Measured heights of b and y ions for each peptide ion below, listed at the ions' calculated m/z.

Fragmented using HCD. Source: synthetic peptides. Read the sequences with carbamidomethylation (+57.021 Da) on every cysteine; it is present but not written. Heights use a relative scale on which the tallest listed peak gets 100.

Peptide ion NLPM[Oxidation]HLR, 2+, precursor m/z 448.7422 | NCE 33
175.119	36	y1
228.134	11	b2
286.652	4	y4++
288.203	9	y2
325.187	4	b3
335.179	67	y5++
391.721	4	y6++
425.262	33	y3
572.297	18	y4
669.350	100	y5
782.434	4	y6

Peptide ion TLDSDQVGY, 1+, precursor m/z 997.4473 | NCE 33
182.081	14	y1
215.139	96	b2
239.103	35	y2
330.166	97	b3
338.171	10	y3
417.198	37	b4
466.230	8	y4
532.225	92	b5
660.284	100	b6
759.352	44	b7
816.373	9	b8

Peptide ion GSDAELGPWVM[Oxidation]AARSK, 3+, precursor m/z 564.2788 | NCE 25
145.061	12	b2
260.088	18	b3
331.125	10	b4
389.716	2	y7++
460.167	8	b5
461.283	1	y4
531.282	18	y9++
532.320	1	y5
559.792	100	y10++
573.251	7	b6
616.334	98	y11++
679.356	7	y6
680.856	87	y12++
716.374	59	y13++
773.888	74	y14++
778.424	4	y7
1061.556	1	y9
1118.578	3	y10

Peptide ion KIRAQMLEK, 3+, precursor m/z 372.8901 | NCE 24
147.113	20	y1
276.155	3	y2
299.195	1	b5++
364.715	5	b6++
389.239	5	y3
421.257	8	b7++
438.242	15	y7++
485.779	16	b8++
494.784	100	y8++
520.280	5	y4
728.424	3	b6

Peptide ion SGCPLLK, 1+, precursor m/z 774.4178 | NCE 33
145.061	2	b2
147.113	10	y1
260.197	38	y2
305.091	65	b3
373.281	5	y3
402.144	25	b4
470.334	100	y4
515.228	61	b5
628.312	17	b6
630.364	9	y5

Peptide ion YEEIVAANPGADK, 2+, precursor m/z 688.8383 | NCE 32
147.113	2	y1
262.140	6	y2
293.113	100	b2
333.177	4	y3
390.198	4	y4
421.722	2	y9++
422.156	93	b3
487.251	99	y5
535.240	15	b4
601.294	22	y6
634.308	2	b5
672.331	30	y7
743.368	66	y8
842.437	63	y9
955.521	17	y10
1084.563	20	y11
1213.606	2	y12

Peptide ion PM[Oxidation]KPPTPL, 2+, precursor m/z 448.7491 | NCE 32
132.102	4	y1
229.155	100	y2
245.095	17	b2
284.152	2	b5++
326.705	4	y6++
330.202	2	y3
334.675	3	b6++
373.190	14	b3
383.202	2	b7++
470.243	3	b4
524.308	22	y5
652.403	12	y6
668.344	7	b6
799.438	6	y7

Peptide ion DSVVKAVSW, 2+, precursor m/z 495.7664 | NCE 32
203.066	31	b2
205.097	100	y1
292.129	77	y2
302.135	36	b3
401.203	18	b4
529.298	12	b5
590.330	49	y5
600.335	38	b6
689.398	57	y6
699.404	19	b7
788.466	19	y7

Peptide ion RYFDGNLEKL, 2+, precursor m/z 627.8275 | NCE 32
132.102	3	y1
260.197	42	y2
320.172	4	b2
389.239	6	y3
433.711	3	b7++
467.240	13	b3
582.267	56	b4
639.289	12	b5
673.388	5	y6
753.331	59	b6
866.416	43	b7
995.458	100	b8

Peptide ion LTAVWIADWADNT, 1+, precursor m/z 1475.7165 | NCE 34
215.139	18	b2
286.176	25	b3
349.135	6	y3
385.245	69	b4
571.324	100	b5
684.408	41	b6
755.445	16	b7
870.472	11	b8
1056.551	8	b9